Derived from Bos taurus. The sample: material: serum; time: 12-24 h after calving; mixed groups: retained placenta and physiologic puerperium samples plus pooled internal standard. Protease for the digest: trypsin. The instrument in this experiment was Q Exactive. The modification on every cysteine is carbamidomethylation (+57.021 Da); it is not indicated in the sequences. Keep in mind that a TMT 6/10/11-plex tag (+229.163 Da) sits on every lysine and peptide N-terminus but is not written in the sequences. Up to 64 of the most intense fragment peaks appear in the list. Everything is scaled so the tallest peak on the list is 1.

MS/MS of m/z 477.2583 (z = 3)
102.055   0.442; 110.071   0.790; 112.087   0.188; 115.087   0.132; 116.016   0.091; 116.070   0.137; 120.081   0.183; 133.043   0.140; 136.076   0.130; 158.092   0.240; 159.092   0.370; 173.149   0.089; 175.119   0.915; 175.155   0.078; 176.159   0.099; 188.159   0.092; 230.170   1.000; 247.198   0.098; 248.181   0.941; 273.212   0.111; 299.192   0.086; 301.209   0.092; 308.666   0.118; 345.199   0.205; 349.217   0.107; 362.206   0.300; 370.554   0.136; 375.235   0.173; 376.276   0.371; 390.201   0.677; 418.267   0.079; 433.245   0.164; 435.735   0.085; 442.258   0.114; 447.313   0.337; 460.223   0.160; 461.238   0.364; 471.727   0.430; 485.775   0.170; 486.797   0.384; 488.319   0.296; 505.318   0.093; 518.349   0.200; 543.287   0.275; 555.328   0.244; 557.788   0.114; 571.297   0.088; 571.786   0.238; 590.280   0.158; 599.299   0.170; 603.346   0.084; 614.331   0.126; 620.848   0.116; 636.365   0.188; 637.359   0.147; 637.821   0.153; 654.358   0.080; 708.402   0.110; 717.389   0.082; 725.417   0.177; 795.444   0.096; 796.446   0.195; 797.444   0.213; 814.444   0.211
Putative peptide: DDRPNDLSLR, 0.99
Calculated monoisotopic mass: 1428.7524 Da; Share of listed intensity explained: 34%; Bonds covered: 9 of 9; Protein: Afamin (AFM, G3MYZ3); Residues: 320-329; Species: Bos taurus; Measured neutral mass: 1428.753 Da; Order not shown by the fragments: none
Fragment annotation:
- Imm-R-NH3, 112.087
- y1-NH3, 158.092
- y1, 175.119
- cleaved tag, 230.170
- b3++, 308.666
- b1, 345.199
- y3, 375.235
- b2, 460.223
- b6++, 471.727
- y8++, 485.775
- y4, 488.319
- y9++, 543.287
- b8++, 571.786
- b3-NH3, 599.299
- y5, 603.346
- y6, 717.389
- y7, 814.444